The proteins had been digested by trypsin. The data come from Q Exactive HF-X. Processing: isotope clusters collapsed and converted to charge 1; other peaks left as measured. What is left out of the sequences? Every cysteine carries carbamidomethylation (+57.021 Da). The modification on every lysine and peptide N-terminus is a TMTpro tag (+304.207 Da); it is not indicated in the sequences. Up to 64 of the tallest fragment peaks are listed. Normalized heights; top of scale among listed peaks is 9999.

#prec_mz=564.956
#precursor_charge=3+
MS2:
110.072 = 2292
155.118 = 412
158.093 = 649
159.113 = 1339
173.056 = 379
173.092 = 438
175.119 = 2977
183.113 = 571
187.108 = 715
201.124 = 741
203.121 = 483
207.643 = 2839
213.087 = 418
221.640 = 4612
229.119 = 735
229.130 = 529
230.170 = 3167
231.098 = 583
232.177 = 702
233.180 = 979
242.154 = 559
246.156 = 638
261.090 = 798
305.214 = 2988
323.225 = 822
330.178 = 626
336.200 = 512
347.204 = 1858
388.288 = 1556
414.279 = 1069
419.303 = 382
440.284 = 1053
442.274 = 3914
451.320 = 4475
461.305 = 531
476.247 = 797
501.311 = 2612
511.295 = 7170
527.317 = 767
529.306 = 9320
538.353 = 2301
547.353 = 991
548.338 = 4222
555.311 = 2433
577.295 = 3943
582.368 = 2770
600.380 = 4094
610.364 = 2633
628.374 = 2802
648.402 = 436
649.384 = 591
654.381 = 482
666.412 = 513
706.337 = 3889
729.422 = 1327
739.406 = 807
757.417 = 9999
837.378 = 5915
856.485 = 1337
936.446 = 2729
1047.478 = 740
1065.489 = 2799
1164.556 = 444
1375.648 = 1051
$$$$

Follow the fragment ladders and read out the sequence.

Precursor record: m/z 564.956 | charge 3+ | neutral mass 1691.846 Da.

Series: y; read from: C-terminus; start: water plus a proton (19.018):
y1 175.119: +156.101 = R
y2 246.156: +71.037 = A
y3 347.204: +101.048 = T
y4 476.247: +129.043 = E
y5 577.295: +101.048 = T
y6 706.337: +129.042 = E
y7 837.378: +131.041 = M
y8 936.446: +99.068 = V
y9 1065.489: +129.043 = E
y10 1164.556: +99.067 = V
Difference between MH+ and the last y ion: 528.30 = a gap, perhaps H + S, after taking off the terminal +304.21

Reading from the N-terminal end, the b series starts at a proton (1.007):
b1 442.274: +441.267 = H with the terminal +304.21
b2 529.306: +87.032 = S
b3 628.374: +99.068 = V
b4 757.417: +129.043 = E
b5 856.485: +99.068 = V

Match = HSVEVMETETAR, mass (calc.) = 1691.847 Da.

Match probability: 0.99
Labelled peaks:
mz,ion
110.072,H immonium
158.093,y(1)-NH3
159.113,int(SV-CO)
173.092,int(TA)
175.119,y(1)
187.108,int(SV)
201.124,int(VE-CO)
213.087,int(ET-H2O)
221.640,b(1)^2+
229.119,int(VE)
229.130,y(2)-NH3
231.098,int(ET)
246.156,y(2)
261.090,int(ME)
305.214,whole tag
330.178,y(3)-NH3
347.204,y(3)
414.279,a(1)
442.274,b(1)
476.247,y(4)
501.311,a(2)
511.295,b(2)-H2O
529.306,b(2)
577.295,y(5)
600.380,a(3)
610.364,b(3)-H2O
628.374,b(3)
706.337,y(6)
729.422,a(4)
739.406,b(4)-H2O
757.417,b(4)
837.378,y(7)
856.485,b(5)
936.446,y(8)
1047.478,y(9)-H2O
1065.489,y(9)
1164.556,y(10)